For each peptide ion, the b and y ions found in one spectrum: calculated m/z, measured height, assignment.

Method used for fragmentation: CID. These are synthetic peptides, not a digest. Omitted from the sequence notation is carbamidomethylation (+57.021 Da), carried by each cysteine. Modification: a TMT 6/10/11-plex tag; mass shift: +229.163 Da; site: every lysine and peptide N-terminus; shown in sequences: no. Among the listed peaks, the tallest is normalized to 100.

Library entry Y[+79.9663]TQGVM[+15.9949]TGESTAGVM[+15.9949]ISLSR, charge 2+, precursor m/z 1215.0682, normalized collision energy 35
375.235|10 = y3
462.267|25 = y4
473.200|34 = b1
574.248|14 = b2
575.351|28 = y5
633.822|3 = y12^2
662.332|7 = y13^2
702.306|40 = b3
712.856|2 = y14^2
722.387|33 = y6
759.328|19 = b4
786.374|6 = y15^2
821.455|11 = y7
835.908|4 = y16^2
858.396|88 = b5
864.419|6 = y17^2
878.476|56 = y8
928.448|4 = y18^2
949.514|38 = y9
978.972|6 = y19^2
1005.431|36 = b6
1050.561|34 = y10
1106.479|25 = b7
1137.593|100 = y11
1163.500|28 = b8
1266.636|23 = y12
1292.543|67 = b9
1323.657|40 = y13
1379.575|11 = b10
1424.705|31 = y14
1480.623|6 = b11
1551.660|15 = b12
1571.740|29 = y15
1608.681|11 = b13
1670.809|7 = y16
1707.750|42 = b14
1727.830|28 = y17
1854.785|11 = b15
1855.889|14 = y18
1956.937|11 = y19
1967.869|14 = b16

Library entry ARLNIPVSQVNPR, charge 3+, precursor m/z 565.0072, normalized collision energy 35
175.119|6 = y1
229.158|6 = b2^2
272.172|13 = y2
301.207|3 = b1
307.174|1 = y5^2
342.721|41 = b4^2
386.215|13 = y3
399.263|18 = b5^2
400.225|4 = y7^2
447.790|31 = b6^2
448.751|26 = y8^2
457.308|2 = b2
485.283|19 = y4
497.324|31 = b7^2
505.293|2 = y9^2
540.840|16 = b8^2
604.869|67 = b9^2
613.342|15 = y5
654.404|52 = b10^2
684.435|8 = b4
696.907|8 = y12^2
700.374|72 = y6
711.425|100 = b11^2
759.951|18 = b12^2
797.519|18 = b5
799.442|20 = y7
896.495|77 = y8
993.641|4 = b7
1009.579|3 = y9
1080.673|3 = b8
1208.731|2 = b9
1236.706|1 = y11

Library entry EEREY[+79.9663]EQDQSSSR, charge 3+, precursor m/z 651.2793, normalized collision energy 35
262.151|1 = y2
322.682|6 = b3^2
349.183|4 = y3
359.213|6 = b1
387.203|6 = b4^2
404.183|1 = y7^2
436.215|6 = y4
468.704|4 = y8^2
488.255|7 = b2
508.718|5 = b5^2
564.274|51 = y5
573.239|20 = b6^2
637.269|17 = b7^2
644.357|4 = b3
654.741|5 = y10^2
679.301|8 = y6
694.782|100 = b8^2
732.791|8 = y11^2
758.811|11 = b9^2
773.399|2 = b4
797.312|5 = y12^2
802.327|6 = b10^2
807.359|8 = y7
845.843|2 = b11^2
889.359|6 = b12^2
936.402|2 = y8
1145.471|1 = b6
1179.431|2 = y9
1308.474|2 = y10

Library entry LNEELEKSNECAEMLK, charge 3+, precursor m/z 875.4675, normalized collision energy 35
343.254|14 = b1
376.276|48 = y1
410.744|5 = y5^2
457.297|10 = b2
489.360|24 = y2
490.759|7 = y6^2
555.280|2 = y7^2
586.340|19 = b3
620.400|40 = y3
655.818|5 = y9^2
657.887|38 = b7^2
701.403|29 = b8^2
715.382|36 = b4
749.443|40 = y4
758.425|45 = b9^2
820.480|26 = y5
822.946|93 = b10^2
828.466|21 = b5
834.447|69 = y10^2
898.968|12 = y11^2
902.961|29 = b11^2
938.480|31 = b12^2
955.510|52 = y12^2
957.509|33 = b6
980.511|38 = y6
1003.001|100 = b13^2
1020.031|36 = y13^2
1068.521|60 = b14^2
1084.553|17 = y14^2
1109.553|17 = y7
1125.063|52 = b15^2
1141.574|38 = y15^2
1223.596|12 = y8
1310.628|14 = y9
1314.767|2 = b7

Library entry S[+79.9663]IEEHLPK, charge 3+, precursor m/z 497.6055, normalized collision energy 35
237.168|3 = y2^2
293.710|2 = y3^2
362.239|2 = y4^2
376.276|5 = y1
397.169|1 = b1
426.761|6 = y5^2
453.202|75 = b5^2
473.328|100 = y2
491.282|4 = y6^2
510.253|32 = b2
547.824|2 = y7^2
586.413|6 = y3
639.295|6 = b3
768.338|7 = b4
905.397|5 = b5

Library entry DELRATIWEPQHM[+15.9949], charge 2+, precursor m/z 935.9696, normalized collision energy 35
303.112|5 = y2
345.197|12 = b1
458.258|1 = b6^2
474.240|8 = b2
528.224|21 = y4
529.242|5 = y8^2
587.324|4 = b3
607.840|1 = b8^2
642.811|3 = y10^2
657.266|2 = y5
672.361|10 = b9^2
699.353|2 = y11^2
720.888|3 = b10^2
743.425|6 = b4
763.875|5 = y12^2
784.917|16 = b11^2
814.462|4 = b5
843.345|11 = y6
853.447|100 = b12^2
915.510|21 = b6
956.429|2 = y7
1028.594|16 = b7
1057.477|3 = y8
1128.514|3 = y9
1214.673|20 = b8
1284.615|3 = y10
1343.716|82 = b9
1397.699|5 = y11
1440.768|2 = b10
1526.742|6 = y12
1568.827|16 = b11

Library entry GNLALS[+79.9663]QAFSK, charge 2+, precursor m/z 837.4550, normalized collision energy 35
376.276|10 = y1
401.235|5 = b2
463.308|9 = y2
514.319|9 = b3
585.356|14 = b4
610.376|10 = y3
681.413|11 = y4
694.363|1 = y10^2
698.440|14 = b5
809.472|100 = y5
976.470|7 = y6
993.497|2 = b7
1064.534|5 = b8
1089.554|2 = y7
1160.591|4 = y8
1211.602|6 = b9
1273.675|2 = y9
1298.634|2 = b10

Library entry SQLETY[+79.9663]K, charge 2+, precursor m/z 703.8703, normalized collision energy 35
317.202|19 = b1
376.276|58 = y1
425.201|2 = y4^2
445.261|46 = b2
481.743|2 = y5^2
545.773|8 = y6^2
558.345|57 = b3
619.305|28 = y2
687.387|100 = b4
720.353|58 = y3
788.435|13 = b5
849.396|8 = y4
962.480|50 = y5
1031.465|21 = b6